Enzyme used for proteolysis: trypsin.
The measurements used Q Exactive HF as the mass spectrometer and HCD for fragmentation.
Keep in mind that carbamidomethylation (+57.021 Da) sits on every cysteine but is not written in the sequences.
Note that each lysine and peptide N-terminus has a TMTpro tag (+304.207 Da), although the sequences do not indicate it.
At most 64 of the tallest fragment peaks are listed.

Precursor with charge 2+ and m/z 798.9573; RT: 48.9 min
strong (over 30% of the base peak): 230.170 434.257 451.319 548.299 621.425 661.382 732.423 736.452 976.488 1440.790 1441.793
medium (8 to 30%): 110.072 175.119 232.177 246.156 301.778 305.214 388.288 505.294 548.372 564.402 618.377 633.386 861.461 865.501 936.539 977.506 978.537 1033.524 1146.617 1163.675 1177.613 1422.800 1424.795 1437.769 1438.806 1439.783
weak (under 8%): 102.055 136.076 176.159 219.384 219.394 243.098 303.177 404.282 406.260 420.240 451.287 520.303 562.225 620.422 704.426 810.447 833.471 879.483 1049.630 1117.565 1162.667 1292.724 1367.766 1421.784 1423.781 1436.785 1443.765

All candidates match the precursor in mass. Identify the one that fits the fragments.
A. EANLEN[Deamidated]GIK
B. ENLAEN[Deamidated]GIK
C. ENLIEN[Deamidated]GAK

B - ENLAEN[Deamidated]GIK. How many b and y ions does each candidate match? 13 for A, 15 for B and 8 for C.

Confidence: 0.99
Fragment matches: 451.319 (y1), 564.402 (y2), 621.425 (y3), 736.452 (y4), 865.501 (y5), 936.539 (y6), 1049.630 (y7), 1163.675 (y8), 434.257 (b1), 548.299 (b2), 661.382 (b3), 732.423 (b4), 861.461 (b5), 976.488 (b6), 1033.524 (b7), 406.260 (a1), 520.303 (a2), 633.386 (a3), 704.426 (a4), 833.471 (a5), 102.055 (imm. E), 305.214 (tag ion)